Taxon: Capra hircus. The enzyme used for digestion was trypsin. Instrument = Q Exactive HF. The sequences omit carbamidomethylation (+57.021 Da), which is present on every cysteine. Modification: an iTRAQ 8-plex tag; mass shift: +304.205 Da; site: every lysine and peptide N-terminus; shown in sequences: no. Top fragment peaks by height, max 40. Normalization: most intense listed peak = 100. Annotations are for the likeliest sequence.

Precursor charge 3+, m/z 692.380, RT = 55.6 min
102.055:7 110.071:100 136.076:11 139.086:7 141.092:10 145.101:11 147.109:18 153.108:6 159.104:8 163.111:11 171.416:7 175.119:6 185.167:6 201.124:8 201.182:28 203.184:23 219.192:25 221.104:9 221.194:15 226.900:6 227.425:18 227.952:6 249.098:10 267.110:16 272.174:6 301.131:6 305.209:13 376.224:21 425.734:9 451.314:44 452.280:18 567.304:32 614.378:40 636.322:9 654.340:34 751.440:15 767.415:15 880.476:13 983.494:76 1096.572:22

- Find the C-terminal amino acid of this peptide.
  Lysine (K)

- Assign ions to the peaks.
  102.055 immonium E | 110.071 immonium H | 136.076 immonium Y | 201.124 internal SL | 249.098 internal EH-H2O | 267.110 internal EH | 305.209 tag ion | 376.224 y3 2+ | 451.314 y1 | 452.280 b1 | 567.304 b2 | 614.378 y2 | 636.322 b3-H2O | 654.340 b3 | 751.440 y3 | 767.415 b4 | 880.476 y4 | 983.494 b6 | 1096.572 b7

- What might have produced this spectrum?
  * FDSLTDLVEHYK (99%)

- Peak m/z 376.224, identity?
  m/z 376.224, ion y3 2+, the last 3 residues (HYK), charge 2+.

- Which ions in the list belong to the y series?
  y1, y2, y3 and y4.

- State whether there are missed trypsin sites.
  Missed cleavages: none.